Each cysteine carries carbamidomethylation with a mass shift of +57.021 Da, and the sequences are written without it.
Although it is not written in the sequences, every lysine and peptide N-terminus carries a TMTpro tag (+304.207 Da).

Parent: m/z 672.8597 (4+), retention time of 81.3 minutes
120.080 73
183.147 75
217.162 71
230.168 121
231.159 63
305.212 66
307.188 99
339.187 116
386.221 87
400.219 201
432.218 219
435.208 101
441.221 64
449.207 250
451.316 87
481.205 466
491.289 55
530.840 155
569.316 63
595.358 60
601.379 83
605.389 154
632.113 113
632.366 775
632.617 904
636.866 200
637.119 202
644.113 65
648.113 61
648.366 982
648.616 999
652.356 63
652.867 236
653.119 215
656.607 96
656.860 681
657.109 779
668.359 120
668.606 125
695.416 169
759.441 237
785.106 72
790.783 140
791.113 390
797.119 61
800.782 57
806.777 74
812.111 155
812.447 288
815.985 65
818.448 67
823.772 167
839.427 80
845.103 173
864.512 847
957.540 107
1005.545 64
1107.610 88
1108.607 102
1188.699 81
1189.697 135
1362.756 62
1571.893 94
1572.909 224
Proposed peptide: RM[Oxidation]S[Phospho]GEPIQTVESIRVPGK
Reliability: almost certain, 99%
PTMs: oxidation on M2 and phosphorylation on S3 | Elemental formula: C100[13C]14H197N28[15N]4O37PS | Calculated monoisotopic mass: 2687.4327 Da | Explained intensity: 49% | Backbone bonds with an ion: 10 of 17 | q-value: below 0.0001 | Order not fixed by the main ion series: M2-S3, G4-E5, T9-V10, S12-V15, P16-G17
Assigned peaks: b1(2+) 231.159, intact tag 305.212, b3-98(2+) 339.187, b5-98(2+) 432.218, y1 451.316, b5(2+) 481.205, y7(2+) 530.840, y8(2+) 595.358, y3 605.389, precursor-98(4+) 648.366, precursor-98(4+) iso1 648.616, precursor-64(4+) 656.860, precursor-64(4+) iso1 657.109, precursor-18(4+) 668.359, precursor-17(4+) 668.606, y10(2+) 695.416, y11(2+) 759.441, y12(2+) 815.985, y13(2+) 864.512, y15(2+) 957.540

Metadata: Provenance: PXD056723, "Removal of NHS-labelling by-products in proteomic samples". The study's record names Homo sapiens and Bos taurus. The study develops a post-labelling treatment to reverse over-labelling of serine, threonine and tyrosine residues by NHS-ester isobaric (TMT) reagents, aiming to improve identification and quantitation. A BSA/casein digest was treated with methanol, ammonium hydroxide, hydroxylamine or methylamine, and TMTpro-labelled Expi293 human cell peptides were quenched with Tris, hydroxylamine or methylamine, then pooled and phospho-enriched to test compatibility with phosphopeptides. The digestion used trypsin. Spectra were acquired by HCD fragmentation; the instrument was Orbitrap Ascend.